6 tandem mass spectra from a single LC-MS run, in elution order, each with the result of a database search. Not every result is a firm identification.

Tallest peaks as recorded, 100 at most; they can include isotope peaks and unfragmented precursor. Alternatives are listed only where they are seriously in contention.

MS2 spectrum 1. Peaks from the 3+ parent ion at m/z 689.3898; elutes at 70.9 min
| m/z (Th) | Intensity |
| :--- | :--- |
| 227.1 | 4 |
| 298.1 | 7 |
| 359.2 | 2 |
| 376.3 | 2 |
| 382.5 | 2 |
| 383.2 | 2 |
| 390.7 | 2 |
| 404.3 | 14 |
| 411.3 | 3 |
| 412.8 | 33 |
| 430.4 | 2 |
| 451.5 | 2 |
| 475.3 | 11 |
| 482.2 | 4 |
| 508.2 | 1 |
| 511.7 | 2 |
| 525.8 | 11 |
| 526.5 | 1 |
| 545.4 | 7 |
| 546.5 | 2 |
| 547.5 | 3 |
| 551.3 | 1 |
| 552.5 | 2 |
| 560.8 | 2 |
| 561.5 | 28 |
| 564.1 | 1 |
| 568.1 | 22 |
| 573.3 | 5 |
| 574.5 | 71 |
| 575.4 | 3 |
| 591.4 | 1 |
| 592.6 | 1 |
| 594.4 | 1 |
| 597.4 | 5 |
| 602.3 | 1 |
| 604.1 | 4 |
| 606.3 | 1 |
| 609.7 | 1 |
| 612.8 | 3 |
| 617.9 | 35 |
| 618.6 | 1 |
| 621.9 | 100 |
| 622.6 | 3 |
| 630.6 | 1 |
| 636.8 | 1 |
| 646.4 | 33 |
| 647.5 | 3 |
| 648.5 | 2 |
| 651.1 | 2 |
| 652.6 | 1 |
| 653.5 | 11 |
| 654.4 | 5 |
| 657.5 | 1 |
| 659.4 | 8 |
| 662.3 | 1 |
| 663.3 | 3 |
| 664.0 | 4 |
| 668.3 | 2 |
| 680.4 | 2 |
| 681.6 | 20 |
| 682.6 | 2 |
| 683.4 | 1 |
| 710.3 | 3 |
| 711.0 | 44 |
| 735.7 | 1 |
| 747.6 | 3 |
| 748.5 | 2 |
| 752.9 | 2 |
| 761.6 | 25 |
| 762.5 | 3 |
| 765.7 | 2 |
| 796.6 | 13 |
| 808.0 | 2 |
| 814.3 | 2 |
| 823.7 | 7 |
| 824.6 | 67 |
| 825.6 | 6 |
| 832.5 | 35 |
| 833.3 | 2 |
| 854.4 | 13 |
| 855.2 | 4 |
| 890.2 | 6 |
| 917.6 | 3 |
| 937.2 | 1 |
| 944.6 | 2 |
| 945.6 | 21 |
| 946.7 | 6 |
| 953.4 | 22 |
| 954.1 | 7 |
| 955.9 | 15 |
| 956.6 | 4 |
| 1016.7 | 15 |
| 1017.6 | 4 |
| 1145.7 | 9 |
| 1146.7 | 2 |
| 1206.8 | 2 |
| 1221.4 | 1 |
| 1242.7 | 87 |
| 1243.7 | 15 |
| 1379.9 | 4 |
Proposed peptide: [TMTpro]-VAVIHPEALADTGEALR (99%)
Formula: C85[13C]7H153N23[15N]2O28; Theoretical neutral mass: 2065.1492 Da; Mass error: -0.8 ppm; Residues whose order the peaks leave open: G13-E14, L16-R17
Assigned peaks: 545.4: y5; 646.4: y6; 832.5: y8; 945.6: y9; 1016.7: y10; 1145.7: y11; 573.3: y11^2; 1242.7: y12; 621.9: y12^2; 1379.9: y13; 404.3: b1; 475.3: b2; 574.5: b3; 824.6: b5; 412.8: b5^2; 561.5: b8^2; 617.9: b9^2; 653.5: b10^2; 711.0: b11^2; 854.4: b14^2; 890.2: b15^2; 681.6: y13-H2O^2; 376.3: a1; 761.6: y7 or b12^2; 796.6: y15^2 or a5; 575.4: b3+i; 647.5: y6+i; 825.6: b5+i; 833.3: y8+i; 1017.6: y10+i; 1146.7: y11+i; 1243.7: y12+i

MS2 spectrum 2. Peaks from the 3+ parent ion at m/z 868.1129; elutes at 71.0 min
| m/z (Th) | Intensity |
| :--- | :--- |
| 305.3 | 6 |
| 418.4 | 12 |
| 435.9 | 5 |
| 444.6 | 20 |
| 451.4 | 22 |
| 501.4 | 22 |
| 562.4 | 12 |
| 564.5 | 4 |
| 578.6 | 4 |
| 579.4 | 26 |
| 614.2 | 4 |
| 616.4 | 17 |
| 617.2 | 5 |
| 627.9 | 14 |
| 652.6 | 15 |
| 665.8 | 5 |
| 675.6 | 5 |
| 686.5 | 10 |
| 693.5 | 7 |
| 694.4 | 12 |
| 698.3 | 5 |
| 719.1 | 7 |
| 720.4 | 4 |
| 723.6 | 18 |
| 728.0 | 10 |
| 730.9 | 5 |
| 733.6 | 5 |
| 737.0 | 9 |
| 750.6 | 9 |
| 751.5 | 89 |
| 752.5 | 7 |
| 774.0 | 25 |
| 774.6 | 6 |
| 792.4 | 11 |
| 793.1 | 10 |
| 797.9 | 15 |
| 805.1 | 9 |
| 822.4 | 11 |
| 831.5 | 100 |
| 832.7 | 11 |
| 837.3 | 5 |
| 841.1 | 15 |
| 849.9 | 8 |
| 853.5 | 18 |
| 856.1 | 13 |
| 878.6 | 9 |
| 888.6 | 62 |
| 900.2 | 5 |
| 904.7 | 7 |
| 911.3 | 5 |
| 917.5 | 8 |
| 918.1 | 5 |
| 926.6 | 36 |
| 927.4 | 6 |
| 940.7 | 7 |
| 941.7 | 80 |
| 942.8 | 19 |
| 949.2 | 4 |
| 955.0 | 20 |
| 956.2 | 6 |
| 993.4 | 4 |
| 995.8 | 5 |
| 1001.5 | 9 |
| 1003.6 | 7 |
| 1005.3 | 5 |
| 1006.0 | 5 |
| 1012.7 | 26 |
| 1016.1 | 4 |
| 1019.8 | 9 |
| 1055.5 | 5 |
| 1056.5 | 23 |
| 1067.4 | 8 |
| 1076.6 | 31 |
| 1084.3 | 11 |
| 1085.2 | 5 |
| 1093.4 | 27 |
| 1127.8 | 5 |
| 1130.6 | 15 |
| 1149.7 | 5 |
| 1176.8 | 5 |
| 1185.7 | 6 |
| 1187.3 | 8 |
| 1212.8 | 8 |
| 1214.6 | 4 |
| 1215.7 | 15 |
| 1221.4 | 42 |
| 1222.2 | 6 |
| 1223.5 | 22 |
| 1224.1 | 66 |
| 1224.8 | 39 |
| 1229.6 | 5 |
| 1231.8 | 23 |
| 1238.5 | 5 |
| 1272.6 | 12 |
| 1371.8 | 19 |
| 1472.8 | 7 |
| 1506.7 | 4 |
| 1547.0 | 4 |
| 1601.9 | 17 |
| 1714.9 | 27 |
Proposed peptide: no confident match

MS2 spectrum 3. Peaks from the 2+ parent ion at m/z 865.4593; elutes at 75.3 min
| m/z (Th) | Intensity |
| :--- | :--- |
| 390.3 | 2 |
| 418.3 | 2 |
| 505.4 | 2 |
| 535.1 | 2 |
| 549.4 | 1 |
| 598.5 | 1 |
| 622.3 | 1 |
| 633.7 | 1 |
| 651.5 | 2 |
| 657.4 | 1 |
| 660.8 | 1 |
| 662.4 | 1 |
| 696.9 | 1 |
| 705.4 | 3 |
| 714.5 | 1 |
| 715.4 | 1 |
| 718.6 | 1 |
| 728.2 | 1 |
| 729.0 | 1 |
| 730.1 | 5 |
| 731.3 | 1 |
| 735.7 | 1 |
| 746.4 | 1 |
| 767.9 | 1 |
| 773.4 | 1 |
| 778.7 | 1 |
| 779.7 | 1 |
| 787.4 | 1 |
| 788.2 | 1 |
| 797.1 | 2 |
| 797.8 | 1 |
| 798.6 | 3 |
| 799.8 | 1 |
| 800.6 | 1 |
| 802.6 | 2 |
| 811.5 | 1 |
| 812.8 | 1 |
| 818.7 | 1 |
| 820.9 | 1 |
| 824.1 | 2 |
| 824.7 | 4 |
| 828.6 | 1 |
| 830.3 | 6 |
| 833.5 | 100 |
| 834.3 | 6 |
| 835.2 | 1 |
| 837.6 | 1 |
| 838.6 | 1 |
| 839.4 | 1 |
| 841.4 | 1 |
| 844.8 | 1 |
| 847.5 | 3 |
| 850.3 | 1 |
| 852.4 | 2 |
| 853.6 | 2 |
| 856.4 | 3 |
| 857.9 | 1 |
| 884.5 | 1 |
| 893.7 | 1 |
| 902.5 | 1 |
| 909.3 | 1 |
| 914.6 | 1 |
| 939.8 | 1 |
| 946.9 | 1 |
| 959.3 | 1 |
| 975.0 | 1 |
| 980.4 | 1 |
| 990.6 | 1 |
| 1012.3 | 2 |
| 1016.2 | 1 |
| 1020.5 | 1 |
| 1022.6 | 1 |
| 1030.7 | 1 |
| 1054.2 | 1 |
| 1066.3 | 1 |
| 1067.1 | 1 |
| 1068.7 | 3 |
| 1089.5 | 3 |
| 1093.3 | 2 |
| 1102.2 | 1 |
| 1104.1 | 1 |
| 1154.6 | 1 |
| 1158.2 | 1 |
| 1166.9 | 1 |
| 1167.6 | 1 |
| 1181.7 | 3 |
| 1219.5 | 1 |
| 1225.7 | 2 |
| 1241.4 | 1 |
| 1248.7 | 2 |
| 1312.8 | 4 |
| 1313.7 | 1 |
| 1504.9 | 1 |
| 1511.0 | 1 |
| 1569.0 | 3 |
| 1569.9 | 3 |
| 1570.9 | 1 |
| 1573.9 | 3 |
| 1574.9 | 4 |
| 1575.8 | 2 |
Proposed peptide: [TMTpro]-LSAEYAELVM[Oxidation]AGR (60%)
Assigned peaks: 1225.7: y11; 1312.8: y12; 418.3: b1; 705.4: b4; 1068.7: b7; 1181.7: b8; 856.4: precursor-H2O^2; 1313.7: y12+i

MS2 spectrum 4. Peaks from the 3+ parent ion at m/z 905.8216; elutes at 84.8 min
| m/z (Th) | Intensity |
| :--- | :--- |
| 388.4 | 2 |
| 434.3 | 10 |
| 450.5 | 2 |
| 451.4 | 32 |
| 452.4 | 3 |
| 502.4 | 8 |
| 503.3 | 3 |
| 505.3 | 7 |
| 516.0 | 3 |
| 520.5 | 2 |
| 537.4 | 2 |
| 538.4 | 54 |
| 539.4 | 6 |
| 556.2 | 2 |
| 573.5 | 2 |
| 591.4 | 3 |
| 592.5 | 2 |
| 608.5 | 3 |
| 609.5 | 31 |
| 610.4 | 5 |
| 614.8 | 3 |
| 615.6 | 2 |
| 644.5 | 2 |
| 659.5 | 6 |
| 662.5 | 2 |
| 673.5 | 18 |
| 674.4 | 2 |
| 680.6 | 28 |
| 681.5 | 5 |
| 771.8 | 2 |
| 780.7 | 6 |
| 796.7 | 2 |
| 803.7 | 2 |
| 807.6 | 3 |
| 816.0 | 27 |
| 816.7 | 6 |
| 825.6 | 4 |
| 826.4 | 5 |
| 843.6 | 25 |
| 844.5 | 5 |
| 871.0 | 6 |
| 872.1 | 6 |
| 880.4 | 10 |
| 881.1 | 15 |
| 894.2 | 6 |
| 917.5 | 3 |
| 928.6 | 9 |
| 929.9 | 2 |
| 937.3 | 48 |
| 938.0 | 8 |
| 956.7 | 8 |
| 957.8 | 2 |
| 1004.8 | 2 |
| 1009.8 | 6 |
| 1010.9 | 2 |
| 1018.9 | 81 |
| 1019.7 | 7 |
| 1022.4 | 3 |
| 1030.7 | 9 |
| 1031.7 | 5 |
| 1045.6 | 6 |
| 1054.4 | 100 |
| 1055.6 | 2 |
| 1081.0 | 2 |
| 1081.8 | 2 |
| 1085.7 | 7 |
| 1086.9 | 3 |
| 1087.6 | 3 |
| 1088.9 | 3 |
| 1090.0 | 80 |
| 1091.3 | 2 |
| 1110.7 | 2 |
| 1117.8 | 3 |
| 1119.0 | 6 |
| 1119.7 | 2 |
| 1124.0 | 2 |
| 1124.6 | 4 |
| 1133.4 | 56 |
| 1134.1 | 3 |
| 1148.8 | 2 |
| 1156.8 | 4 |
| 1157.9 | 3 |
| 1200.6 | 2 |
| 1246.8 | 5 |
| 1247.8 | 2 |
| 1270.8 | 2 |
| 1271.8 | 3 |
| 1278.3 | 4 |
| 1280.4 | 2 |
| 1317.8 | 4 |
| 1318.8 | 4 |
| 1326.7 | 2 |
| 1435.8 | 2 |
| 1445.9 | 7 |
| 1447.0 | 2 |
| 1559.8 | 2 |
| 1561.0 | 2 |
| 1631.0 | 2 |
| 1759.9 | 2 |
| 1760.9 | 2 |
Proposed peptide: unknown

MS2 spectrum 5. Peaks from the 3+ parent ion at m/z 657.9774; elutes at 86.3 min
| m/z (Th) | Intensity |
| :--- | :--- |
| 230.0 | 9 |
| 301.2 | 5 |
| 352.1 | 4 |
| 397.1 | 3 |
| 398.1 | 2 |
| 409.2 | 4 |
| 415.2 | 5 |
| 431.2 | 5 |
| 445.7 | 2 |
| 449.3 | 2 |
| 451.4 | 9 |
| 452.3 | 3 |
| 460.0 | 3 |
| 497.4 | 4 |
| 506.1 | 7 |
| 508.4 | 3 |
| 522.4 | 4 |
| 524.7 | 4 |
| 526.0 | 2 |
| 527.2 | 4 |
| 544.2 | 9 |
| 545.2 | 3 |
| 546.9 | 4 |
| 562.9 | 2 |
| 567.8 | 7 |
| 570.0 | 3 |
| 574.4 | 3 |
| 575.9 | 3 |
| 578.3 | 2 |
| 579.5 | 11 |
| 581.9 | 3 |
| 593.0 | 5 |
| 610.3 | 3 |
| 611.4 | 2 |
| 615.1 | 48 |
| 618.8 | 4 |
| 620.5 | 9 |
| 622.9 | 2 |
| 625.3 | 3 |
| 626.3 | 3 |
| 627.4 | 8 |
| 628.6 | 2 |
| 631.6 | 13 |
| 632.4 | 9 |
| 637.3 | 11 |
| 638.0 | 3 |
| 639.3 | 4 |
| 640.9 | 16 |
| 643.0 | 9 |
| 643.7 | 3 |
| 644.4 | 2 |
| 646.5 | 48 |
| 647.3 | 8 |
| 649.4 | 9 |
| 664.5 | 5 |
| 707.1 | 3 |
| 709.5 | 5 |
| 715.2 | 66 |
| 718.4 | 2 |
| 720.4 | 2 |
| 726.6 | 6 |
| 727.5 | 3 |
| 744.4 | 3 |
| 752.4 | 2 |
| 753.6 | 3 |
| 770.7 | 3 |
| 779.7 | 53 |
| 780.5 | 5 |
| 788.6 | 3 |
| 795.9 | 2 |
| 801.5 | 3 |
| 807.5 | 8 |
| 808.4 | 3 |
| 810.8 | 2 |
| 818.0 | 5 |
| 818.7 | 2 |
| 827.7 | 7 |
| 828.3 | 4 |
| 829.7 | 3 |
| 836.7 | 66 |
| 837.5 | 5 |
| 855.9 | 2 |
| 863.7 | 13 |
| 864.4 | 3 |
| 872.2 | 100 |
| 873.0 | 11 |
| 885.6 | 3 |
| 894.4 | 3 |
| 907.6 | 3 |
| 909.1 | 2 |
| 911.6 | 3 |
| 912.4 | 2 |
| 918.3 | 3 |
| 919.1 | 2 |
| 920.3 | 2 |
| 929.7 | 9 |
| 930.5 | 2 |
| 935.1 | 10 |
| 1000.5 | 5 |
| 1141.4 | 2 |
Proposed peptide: no peptide assigned

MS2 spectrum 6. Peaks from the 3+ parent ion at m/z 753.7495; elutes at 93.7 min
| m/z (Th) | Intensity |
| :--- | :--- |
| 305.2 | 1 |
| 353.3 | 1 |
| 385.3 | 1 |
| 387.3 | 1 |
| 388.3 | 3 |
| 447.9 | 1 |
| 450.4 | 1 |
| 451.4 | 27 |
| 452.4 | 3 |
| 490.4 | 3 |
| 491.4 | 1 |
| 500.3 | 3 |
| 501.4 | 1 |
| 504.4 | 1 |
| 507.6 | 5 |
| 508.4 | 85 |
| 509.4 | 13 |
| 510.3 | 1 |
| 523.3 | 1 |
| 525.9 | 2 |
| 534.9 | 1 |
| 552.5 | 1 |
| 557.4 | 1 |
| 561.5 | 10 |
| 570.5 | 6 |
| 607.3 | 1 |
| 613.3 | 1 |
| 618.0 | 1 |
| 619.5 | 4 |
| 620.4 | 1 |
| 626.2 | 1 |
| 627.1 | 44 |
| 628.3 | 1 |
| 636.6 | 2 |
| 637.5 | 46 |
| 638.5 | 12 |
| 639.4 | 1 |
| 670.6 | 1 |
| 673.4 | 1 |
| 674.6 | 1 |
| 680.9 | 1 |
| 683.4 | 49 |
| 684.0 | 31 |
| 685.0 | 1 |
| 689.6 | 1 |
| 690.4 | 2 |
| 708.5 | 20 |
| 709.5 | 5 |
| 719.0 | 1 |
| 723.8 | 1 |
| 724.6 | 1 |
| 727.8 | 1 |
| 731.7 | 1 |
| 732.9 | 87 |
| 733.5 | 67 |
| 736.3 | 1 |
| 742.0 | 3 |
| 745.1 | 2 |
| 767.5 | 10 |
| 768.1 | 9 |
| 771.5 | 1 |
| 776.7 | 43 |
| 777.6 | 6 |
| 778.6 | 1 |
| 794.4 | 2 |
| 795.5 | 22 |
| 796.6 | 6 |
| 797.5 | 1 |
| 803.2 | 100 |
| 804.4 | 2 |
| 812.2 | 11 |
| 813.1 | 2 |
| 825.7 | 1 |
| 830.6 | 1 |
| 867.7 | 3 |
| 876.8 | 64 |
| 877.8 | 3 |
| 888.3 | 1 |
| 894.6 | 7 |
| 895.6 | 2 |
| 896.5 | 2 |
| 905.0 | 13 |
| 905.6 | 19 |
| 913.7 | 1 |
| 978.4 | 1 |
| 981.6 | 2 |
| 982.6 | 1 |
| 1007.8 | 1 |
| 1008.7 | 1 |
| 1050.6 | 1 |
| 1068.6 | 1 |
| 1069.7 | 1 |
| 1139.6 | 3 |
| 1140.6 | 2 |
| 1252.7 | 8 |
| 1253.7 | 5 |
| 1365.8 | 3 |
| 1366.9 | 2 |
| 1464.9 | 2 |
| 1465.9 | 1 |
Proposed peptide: unknown

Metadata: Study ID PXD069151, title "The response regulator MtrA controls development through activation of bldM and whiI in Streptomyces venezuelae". The sample was taken from Streptomyces venezuelae. Recorded for this sample: strain: NRRL B-65442; material: mycelium from agar colonies; time: 5 days; mixed channels: wild type and mtrA deletion, each on MYM agar and R2YE agar; genome: NZ_CP018074.1. Digest: trypsin. Instrument = Orbitrap Eclipse; fragmentation = CID. Fragment m/z values are accurate only to about 0.5.